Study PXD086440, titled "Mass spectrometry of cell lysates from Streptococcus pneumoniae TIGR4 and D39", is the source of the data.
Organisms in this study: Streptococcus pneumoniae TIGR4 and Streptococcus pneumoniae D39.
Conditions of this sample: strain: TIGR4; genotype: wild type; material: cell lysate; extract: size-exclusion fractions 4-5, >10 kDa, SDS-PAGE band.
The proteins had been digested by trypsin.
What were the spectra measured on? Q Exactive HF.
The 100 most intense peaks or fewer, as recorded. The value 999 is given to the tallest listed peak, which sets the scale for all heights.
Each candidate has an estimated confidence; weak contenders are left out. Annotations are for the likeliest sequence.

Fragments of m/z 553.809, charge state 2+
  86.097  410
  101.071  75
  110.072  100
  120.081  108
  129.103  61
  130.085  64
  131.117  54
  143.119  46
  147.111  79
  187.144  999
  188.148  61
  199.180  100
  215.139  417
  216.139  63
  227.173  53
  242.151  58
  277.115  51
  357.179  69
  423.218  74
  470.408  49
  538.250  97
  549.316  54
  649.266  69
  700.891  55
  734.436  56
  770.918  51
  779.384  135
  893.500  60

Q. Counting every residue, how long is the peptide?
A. Length: 9 residues.

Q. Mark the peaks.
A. imm(L/I) at 86.097, imm(Q) at 101.071, imm(F) at 120.081, y1-NH3 at 130.085, y1 at 147.111, a2 at 187.144, a2 isotope at 188.148, internal LI-CO at 199.180, b2 at 215.139, b2 isotope at 216.139, internal LI at 227.173, internal FE at 277.115, y3 at 423.218, y4 at 538.250, y5-NH3 at 649.266, y6 at 779.384

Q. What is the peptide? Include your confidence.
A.
#1 TLIIQDFEK, near certain, 99%

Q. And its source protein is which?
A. Glutamyl-tRNA(Gln) amidotransferase subunit A (gatA, Q04M41, Streptococcus pneumoniae), residues 381 to 389.

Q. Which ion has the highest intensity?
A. The peak at m/z 187.144 is a2: the first 2 residues (TL), charge 1+, minus CO.

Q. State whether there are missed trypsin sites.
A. None present.